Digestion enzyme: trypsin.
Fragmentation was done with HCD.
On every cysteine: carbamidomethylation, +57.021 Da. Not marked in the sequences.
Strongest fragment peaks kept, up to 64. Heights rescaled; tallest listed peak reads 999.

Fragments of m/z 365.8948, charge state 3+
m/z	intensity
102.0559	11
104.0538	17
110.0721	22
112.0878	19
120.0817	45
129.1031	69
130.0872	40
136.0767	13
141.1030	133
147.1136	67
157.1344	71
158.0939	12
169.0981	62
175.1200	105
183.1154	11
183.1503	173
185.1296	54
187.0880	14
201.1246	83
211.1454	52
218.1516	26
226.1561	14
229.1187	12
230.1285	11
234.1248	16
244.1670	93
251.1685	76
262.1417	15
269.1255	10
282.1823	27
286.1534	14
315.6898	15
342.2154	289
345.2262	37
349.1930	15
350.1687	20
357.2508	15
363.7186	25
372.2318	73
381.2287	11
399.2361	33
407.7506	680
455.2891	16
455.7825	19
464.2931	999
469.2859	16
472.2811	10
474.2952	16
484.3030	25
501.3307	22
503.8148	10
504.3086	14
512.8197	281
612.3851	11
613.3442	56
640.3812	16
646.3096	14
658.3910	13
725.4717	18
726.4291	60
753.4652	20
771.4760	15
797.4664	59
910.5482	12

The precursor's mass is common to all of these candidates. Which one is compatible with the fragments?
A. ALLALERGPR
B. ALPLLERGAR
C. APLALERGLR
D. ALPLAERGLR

C

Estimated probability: 0.99
Peak identities: 102.0559 is imm E; 112.0878 is imm R-NH3; 141.1030 is a2; 157.1344 is LA-CO internal; 158.0939 is y1-NH3; 169.0981 is b2; 175.1200 is y1; 183.1503 is PL-CO internal; 185.1296 is LA internal; 211.1454 is PL internal; 251.1685 is y4^2; 282.1823 is b3; 286.1534 is ER internal; 315.6898 is y5^2; 342.2154 is y9^3; 345.2262 is y3; 363.7186 is y6-NH3^2; 372.2318 is y6^2; 399.2361 is y7-NH3^2; 407.7506 is y7^2; 455.2891 is y8-H2O^2; 455.7825 is y8-NH3^2; 464.2931 is y8^2; 484.3030 is y4-NH3; 501.3307 is y4; 503.8148 is y9-H2O^2; 504.3086 is y9-NH3^2; 512.8197 is y9^2; 613.3442 is y5-NH3; 726.4291 is y6-NH3; 797.4664 is y7-NH3; 910.5482 is y8-NH3